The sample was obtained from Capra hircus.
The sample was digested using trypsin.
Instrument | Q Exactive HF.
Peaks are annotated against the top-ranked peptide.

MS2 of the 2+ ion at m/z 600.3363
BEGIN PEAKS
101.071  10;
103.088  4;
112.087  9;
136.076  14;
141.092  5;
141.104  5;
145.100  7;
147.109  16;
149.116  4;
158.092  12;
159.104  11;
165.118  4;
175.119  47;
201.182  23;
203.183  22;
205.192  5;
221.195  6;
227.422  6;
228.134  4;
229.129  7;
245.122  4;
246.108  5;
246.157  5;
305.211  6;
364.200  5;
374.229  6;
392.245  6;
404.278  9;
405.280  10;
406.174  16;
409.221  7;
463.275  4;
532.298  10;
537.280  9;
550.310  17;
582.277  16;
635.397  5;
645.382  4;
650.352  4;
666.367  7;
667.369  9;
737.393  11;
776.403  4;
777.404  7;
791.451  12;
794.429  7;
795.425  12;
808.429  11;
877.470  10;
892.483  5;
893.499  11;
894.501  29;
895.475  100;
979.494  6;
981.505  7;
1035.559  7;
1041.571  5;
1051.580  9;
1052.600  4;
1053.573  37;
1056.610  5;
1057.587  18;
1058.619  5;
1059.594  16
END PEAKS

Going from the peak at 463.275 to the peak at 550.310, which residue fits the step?
The gap amounts to 87.035; the matching residue is serine (S) at residue mass 87.032.

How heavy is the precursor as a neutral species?
In daltons, 1198.658, from (m/z − 1.00728) × 2.

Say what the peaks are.
immonium Q (101.071), immonium R-NH3 (112.087), immonium Y (136.076), y1-NH3+ (158.092), y1+ (175.119), y2-NH3+ (229.129), y2+ (246.157), tag ion (305.211), b1+ (392.245), y3+ (409.221), b2+ (463.275), b3-H2O+ (532.298), y4+ (537.280), b3+ (550.310), b4-H2O+ (645.382), y5+ (650.352), y6+ (737.393), b5+ (791.451), y7+ (808.429)

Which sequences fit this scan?
[iTRAQ8plex]-SASIQYAR
Conf.: 99%

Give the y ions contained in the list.
y1, y2, y3, y4, y5, y6 and y7.

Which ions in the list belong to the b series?
b1, b2, b3 and b5.

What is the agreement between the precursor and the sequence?
The computed m/z is 600.3379; the error is therefore -2.7 ppm.

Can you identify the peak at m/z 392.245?
m/z 392.245 represents b1+, namely the first residue (S), charge 1+.